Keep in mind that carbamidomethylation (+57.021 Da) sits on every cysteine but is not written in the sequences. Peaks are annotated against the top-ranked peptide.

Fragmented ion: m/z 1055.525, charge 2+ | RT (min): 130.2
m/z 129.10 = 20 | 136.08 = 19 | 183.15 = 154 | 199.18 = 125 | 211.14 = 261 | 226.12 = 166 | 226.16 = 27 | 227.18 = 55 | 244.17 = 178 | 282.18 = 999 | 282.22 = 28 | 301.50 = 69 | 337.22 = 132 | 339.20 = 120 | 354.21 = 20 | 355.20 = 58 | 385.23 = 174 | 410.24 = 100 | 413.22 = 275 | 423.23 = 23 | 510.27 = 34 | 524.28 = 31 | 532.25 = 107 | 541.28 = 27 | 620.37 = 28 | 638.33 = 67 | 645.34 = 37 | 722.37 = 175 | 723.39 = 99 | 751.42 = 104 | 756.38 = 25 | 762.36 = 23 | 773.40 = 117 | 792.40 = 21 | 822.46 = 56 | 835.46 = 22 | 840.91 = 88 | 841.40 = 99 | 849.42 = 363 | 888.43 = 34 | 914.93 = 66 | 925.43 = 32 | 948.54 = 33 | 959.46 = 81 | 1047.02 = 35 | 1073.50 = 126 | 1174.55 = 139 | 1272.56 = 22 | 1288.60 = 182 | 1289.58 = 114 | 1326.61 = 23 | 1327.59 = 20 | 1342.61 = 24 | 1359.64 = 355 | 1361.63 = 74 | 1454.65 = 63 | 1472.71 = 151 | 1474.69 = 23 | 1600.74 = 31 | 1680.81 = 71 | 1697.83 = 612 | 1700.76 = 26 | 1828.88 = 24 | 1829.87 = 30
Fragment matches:
ion	m/z
y2	244.17
y4	532.25
y5	645.34
y6	773.40
y7	888.43
y8	959.46
y9	1073.50
y10	1174.55
y11	1288.60
y12	1359.64
y13	1472.71
y15	1697.83
y15++	849.42
y16	1828.88
y16++	914.93
b2	211.14
b3	282.18
b4	413.22
b5	510.27
b6	638.33
b7	751.42
b8	822.46
y1-H2O	129.10
y2-H2O	226.16
y3-H2O	354.21
y3-NH3	355.20
y12-NH3	1342.61
y15-NH3	1680.81
y15-NH3++	840.91
a2	183.15
a4	385.23
p-NH3++	1047.02
int. PQ	226.12
int. PQL	339.20
int. PQLA	410.24
int. PQLAN	524.28
y15-NH3++ isotope	841.40
y16 isotope	1829.87
First choice: PLAMPQLANTNADQLCQPK 0.99
Modifications: only the fixed ones | Elemental formula: C89H148N26O29S2 | Matched intensity: 81% | Bond coverage: 15 of 18 | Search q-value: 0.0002 | Observed mass: 2109.035 Da | Residues the ladder does not order: P1-L2, C16-Q17, P18-K19

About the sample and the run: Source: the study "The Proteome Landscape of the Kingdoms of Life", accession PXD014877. Experimental condition: organism: Gallus gallus; fraction: high-pH fraction 7. Protease used: trypsin. Setup: Q Exactive, HCD.